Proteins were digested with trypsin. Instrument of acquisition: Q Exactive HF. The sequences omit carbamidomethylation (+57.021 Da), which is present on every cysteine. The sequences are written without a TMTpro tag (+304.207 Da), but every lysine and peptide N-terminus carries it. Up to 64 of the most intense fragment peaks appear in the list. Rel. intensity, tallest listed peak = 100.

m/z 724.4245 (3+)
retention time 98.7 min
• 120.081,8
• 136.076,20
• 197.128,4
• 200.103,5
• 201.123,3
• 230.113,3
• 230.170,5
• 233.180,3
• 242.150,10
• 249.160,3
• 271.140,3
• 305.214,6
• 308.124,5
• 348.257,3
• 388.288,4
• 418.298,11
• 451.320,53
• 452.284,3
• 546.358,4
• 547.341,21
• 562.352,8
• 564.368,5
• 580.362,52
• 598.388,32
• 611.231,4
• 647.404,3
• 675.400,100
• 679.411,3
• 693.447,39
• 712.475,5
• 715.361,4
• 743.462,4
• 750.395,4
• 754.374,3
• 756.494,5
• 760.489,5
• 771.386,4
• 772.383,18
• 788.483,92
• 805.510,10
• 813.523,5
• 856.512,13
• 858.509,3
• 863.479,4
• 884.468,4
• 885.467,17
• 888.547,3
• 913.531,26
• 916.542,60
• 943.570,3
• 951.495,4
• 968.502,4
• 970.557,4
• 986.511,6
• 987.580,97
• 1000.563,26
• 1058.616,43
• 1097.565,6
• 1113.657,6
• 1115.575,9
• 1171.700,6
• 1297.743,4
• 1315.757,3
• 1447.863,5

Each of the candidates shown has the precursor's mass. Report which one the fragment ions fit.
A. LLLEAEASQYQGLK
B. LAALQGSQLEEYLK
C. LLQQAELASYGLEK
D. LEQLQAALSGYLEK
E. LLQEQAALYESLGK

It is D, LEQLQAALSGYLEK. Compare the matched b and y ions: 2 for A, 4 for B, 8 for C, 16 for D and 9 for E.

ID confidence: 0.99
Fragment annotation: y1 (451.320) | y2 (580.362) | y3 (693.447) | y4 (856.512) | y5 (913.531) | y6 (1000.563) | y7 (1113.657) | b1 (418.298) | b2 (547.341) | b3 (675.400) | b4 (788.483) | b5 (916.542) | b6 (987.580) | b7 (1058.616) | b8 (1171.700) | b10 (1315.757) | y2-H2O (562.352) | b6-NH3 (970.557) | b10-H2O (1297.743) | a3 (647.404) | a4 (760.489) | a5 (888.547) | int. QA (200.103) | int. LS (201.123) | int. QL (242.150) | int. QAA (271.140) | int. SGY (308.124) | immonium Y (136.076) | tag ion (305.214)